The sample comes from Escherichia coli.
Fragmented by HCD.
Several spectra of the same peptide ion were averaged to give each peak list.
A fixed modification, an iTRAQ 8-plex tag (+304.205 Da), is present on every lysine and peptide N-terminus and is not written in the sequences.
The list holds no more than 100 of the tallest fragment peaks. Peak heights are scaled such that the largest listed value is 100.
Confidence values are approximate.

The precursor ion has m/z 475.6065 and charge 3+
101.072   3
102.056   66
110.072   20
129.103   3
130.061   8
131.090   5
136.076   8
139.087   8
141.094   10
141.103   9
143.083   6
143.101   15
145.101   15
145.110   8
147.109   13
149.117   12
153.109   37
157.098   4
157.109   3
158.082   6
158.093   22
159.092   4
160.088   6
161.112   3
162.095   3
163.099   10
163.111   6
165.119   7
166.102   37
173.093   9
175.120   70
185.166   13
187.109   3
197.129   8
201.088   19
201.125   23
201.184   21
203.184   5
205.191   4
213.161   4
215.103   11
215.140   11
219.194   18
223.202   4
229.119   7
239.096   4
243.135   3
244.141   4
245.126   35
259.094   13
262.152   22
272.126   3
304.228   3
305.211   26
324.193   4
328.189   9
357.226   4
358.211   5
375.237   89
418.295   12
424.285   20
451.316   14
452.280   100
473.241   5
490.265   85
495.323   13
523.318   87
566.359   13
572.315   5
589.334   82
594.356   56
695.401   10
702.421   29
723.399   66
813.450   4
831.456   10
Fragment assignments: 175.120 y1, 262.152 y2, 375.237 y3, 490.265 y4, 589.334 y5, 702.421 y6, 831.456 y7, 452.280 b1, 523.318 b2, 594.356 b3, 723.399 b4, 157.109 y1-18, 158.093 y1-17, 244.141 y2-18, 245.126 y2-17, 357.226 y3-18, 358.211 y3-17, 473.241 y4-17, 813.450 y7-18, 424.285 a1, 495.323 a2, 566.359 a3, 695.401 a4, 143.083 internal AA, 173.093 internal AE-28, 185.166 internal IV-28, 187.109 internal VD-28, 201.088 internal AE, 201.125 internal IS, 213.161 internal IV, 215.103 internal VD, 215.140 internal EI-28, 229.119 internal DI, 243.135 internal EI, 272.126 internal AAE, 328.189 internal IVD, 102.056 imm. E, 305.211 intact tag
Top candidate: FAAEIVDISR
Match confidence: 99%
PTMs: only the fixed ones
Molecular formula: C57[13C]7H105N16[15N]O19
Calculated mass: 1423.7978 Da
Protein's organism: Escherichia coli